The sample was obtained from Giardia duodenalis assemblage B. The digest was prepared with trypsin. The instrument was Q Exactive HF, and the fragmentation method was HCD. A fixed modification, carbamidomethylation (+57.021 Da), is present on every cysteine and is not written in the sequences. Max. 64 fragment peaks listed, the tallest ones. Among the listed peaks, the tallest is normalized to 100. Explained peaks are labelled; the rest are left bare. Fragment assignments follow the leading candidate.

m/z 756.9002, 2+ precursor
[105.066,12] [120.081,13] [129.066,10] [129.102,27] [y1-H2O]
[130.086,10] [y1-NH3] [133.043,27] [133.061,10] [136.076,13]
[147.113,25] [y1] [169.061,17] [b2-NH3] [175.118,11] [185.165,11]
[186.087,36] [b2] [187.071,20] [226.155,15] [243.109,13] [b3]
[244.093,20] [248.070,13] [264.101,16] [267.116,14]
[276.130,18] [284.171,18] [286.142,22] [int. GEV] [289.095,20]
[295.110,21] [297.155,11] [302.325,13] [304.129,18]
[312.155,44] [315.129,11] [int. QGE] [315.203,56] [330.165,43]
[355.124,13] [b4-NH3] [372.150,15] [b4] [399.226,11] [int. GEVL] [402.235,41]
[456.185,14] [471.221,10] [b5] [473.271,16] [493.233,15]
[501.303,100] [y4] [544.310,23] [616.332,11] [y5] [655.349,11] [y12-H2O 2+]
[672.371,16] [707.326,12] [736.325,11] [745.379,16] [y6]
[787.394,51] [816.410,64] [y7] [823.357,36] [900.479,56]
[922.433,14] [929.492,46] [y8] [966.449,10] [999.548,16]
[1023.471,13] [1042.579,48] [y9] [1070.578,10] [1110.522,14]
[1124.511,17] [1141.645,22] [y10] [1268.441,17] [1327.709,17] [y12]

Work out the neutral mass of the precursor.
A neutral mass of 1511.786 Da follows from (m/z − 1.00728) × 2.

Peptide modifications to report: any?
The answer is no.

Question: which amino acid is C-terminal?
Lysine, symbol K.

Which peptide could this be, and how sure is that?
GQGEVLIAEDPKEK
Assignment confidence: 99%

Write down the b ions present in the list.
b2, b3, b4 and b5.

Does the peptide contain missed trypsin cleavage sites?
No cut occurred after K12, so the count is 1.

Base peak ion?
m/z 501.303 represents y4, namely the last 4 residues (PKEK), charge 1+.